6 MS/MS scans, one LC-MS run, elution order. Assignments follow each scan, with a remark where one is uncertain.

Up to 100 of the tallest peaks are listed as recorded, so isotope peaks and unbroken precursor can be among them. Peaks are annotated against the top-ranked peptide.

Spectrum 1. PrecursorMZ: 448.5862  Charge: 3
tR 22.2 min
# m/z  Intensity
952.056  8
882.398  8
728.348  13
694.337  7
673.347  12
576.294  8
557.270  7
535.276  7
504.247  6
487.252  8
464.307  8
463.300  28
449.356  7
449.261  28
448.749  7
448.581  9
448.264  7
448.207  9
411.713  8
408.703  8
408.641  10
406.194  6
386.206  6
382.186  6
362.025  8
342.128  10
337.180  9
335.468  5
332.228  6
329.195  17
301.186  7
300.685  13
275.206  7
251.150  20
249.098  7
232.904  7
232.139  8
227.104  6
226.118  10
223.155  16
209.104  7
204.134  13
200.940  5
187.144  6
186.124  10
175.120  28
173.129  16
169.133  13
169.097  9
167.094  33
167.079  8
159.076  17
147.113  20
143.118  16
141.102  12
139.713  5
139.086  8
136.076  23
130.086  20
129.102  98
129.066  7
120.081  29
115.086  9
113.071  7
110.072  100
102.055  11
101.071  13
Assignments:
ion	m/z
y1+	147.113
y2+	275.206
y4+	576.294
y5+	673.347
y5++	337.180
b2+	251.150
b4+	463.300
b5++	300.685
b9++	535.276
y1-H2O+	129.102
y1-NH3+	130.086
a2+	223.155
immonium E	102.055
immonium H	110.072
b5++ iso1	301.186
b4+ iso1	464.307
Match: HLLVHAPED(cam)KK
Match confidence: speculative
Close rivals: HLLVHAPE(cam)DKK (speculative); HLLVHAPEDK(cam)K (speculative)
These differ only in where the modification sits.

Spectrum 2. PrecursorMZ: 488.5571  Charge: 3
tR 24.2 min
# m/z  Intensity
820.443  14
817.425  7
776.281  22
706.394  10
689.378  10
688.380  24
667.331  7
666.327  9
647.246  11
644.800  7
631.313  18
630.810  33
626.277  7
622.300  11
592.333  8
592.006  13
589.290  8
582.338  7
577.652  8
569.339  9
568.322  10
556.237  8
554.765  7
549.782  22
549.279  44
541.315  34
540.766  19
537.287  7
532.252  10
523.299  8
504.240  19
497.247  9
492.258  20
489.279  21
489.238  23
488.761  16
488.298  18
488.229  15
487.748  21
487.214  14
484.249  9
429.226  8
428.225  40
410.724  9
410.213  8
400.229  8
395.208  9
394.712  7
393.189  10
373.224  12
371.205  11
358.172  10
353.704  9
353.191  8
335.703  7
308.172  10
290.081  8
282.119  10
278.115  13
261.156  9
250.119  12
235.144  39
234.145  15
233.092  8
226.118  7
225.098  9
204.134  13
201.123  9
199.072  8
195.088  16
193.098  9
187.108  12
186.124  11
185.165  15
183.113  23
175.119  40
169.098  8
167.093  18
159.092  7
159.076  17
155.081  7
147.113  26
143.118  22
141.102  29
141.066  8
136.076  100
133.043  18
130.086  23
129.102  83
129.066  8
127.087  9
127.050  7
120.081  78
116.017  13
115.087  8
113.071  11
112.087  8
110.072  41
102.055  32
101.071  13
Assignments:
ion	m/z
y1+	147.113
y2+	234.145
y3+	371.205
y4+	428.225
y5+	541.315
y6+	688.380
y7+	817.425
b1+	186.124
b3+	358.172
b5+	647.246
b6+	776.281
y1-H2O+	129.102
y1-NH3+	130.086
y3-H2O+	353.191
y4-H2O+	410.213
y5-H2O+	523.299
b2-NH3+	226.118
b2-H2O++	113.071
internal-GHS	282.119
internal-LGH	308.172
immonium E	102.055
immonium H	110.072
immonium F	120.081
immonium C(cam)	133.043
y4+ iso1	429.226
y6+ iso1	689.378
Match: (cam)-KGDEC(cam)EFLGHSK
Match confidence: speculative
Close rivals: KGD(cam)EC(cam)EFLGHSK (speculative); K(cam)GDEC(cam)EFLGHSK (speculative)
These differ only in where the modification sits.

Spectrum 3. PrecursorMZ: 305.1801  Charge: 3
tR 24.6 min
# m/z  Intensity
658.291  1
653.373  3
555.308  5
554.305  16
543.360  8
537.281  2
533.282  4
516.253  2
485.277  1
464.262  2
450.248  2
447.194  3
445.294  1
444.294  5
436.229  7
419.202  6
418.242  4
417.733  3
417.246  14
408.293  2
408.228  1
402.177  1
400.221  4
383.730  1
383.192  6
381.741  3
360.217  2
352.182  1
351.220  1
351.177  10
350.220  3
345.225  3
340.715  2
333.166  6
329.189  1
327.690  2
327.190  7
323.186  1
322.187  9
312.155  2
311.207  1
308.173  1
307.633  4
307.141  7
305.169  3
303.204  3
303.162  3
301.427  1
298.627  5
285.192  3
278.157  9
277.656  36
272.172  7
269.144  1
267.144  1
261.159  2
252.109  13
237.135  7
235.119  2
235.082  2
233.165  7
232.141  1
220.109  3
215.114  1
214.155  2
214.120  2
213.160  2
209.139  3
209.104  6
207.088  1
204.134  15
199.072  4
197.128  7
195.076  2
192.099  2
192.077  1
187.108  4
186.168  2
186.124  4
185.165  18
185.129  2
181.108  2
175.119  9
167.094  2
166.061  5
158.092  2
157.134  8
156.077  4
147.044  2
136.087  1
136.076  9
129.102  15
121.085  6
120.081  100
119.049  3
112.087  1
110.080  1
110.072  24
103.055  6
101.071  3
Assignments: no assignments
Match: unassigned

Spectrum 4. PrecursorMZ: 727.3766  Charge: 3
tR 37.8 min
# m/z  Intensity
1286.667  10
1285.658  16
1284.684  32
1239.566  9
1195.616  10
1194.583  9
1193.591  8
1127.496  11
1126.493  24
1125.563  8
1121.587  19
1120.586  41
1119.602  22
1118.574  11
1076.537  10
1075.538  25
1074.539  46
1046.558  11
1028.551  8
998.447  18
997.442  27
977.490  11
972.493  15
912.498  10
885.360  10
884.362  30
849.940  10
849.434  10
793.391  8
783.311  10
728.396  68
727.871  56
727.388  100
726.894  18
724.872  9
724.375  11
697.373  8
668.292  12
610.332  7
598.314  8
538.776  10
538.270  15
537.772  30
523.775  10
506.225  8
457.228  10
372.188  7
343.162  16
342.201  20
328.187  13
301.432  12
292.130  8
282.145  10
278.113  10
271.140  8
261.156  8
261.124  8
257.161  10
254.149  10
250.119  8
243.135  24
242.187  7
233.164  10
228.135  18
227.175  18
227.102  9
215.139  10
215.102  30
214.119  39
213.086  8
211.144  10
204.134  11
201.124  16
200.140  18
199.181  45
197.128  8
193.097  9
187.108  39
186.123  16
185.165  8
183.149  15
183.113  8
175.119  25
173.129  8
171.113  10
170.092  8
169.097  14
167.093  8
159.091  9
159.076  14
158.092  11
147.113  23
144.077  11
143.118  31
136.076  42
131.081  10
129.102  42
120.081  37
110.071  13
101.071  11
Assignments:
ion	m/z
y1+	175.119
y8+	977.490
y9+	1074.539
y9++	537.772
y11+	1284.684
y12++	724.375
b2+	227.175
b3+	342.201
y1-NH3+	158.092
a2+	199.181
internal-DIN	343.162
internal-DINY	506.225
immonium Y	136.076
y9++ iso1	538.270
y9++ iso2	538.776
y12++ iso1	724.872
y9+ iso1	1075.538
y9+ iso2	1076.537
Match: IIDINYYPIPEAC(cam)LSNKR picked at isotope +1
Match confidence: tentative
Close rivals: IIDIN(deam)YYPIPEAC(cam)LSNKR (speculative)
The 1 Da shift has two readings: isotope or deamidation.

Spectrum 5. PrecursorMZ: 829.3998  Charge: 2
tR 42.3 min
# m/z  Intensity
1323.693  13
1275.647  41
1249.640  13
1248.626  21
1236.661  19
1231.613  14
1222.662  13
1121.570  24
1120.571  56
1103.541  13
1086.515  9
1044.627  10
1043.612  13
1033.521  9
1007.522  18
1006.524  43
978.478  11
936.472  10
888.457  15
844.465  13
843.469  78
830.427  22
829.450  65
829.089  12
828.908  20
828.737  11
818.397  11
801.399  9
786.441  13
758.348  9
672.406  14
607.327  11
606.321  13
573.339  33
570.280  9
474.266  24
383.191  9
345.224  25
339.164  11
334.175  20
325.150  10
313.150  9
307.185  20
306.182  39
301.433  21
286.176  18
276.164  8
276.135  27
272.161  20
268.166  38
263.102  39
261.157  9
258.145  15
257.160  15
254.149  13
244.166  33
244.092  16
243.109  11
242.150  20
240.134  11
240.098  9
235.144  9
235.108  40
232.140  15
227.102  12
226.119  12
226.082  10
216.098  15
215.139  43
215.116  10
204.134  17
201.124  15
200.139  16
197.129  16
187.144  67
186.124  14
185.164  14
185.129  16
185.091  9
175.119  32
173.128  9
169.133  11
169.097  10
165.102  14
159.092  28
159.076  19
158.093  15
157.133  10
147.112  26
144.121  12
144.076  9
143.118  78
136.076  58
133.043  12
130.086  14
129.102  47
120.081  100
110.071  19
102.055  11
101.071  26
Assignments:
ion	m/z
y1+	175.119
y3+	474.266
y4+	573.339
y5+	672.406
y6+	786.441
y7+	843.469
y8+	1006.524
y9+	1120.571
y10+	1248.626
b2+	263.102
y1-NH3+	158.093
y9-NH3+	1103.541
y10-NH3+	1231.613
a2+	235.108
immonium Q	101.071
immonium F	120.081
immonium Y	136.076
y7+ iso1	844.465
y8+ iso1	1007.522
y9+ iso1	1121.570
y10+ iso1	1249.640
Match: DFFQNYGNVVE(cam)LR
Match confidence: speculative
Close rivals: none

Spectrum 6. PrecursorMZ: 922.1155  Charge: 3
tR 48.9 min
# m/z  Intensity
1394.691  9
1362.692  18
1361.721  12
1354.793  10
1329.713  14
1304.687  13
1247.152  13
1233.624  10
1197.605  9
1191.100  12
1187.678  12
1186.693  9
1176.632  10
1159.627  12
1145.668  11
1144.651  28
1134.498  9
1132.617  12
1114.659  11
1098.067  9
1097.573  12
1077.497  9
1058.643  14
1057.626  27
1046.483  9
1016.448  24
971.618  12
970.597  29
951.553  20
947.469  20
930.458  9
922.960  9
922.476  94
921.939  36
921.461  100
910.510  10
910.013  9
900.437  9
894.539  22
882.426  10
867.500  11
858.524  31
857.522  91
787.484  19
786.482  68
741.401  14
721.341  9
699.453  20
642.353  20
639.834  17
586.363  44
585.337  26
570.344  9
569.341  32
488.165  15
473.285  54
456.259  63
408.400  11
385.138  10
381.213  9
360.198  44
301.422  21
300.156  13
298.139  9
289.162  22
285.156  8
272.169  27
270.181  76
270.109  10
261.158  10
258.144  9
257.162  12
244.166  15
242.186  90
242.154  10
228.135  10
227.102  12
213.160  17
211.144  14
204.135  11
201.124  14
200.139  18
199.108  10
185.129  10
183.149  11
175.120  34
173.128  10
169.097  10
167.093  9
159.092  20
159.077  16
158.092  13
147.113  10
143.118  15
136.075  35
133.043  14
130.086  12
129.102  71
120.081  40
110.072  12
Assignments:
ion	m/z
y1+	175.120
y2+	289.162
y3+	360.198
y4+	473.285
y5+	586.363
y6+	699.453
y7+	786.482
y8+	857.522
y9+	970.597
y10+	1057.626
y11+	1144.651
y12+	1304.687
y13+	1361.721
b2+	270.181
b3+	456.259
b4+	569.341
b6+	741.401
b8+	1016.448
y1-NH3+	158.092
a1+	129.102
a2+	242.186
internal-AS	159.077
internal-SL-CO	173.128
internal-LA	185.129
internal-SL	201.124
immonium C(cam)	133.043
immonium W	159.092
b4+ iso1	570.344
y7+ iso1	787.484
y8+ iso1	858.524
Match: (cam)-VLWLGDC(cam)DVSNSGC(cam)SSLASLLLANR
Match confidence: fair
Close rivals: none

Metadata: In terms of species, the sample is from Equus caballus. The study examines how the proteome and transcriptome of the equine embryo change during maternal recognition of pregnancy. Embryos were collected by uterine flushing from mares on days 10 to 13 after ovulation, and proteins were compared mainly between small (≤5 mm) and large (≥7 mm) embryos. Experimental condition: material: embryo (conceptus). The protease here was trypsin. The fragmentation method was HCD, and the measurements were made on Q Exactive HF.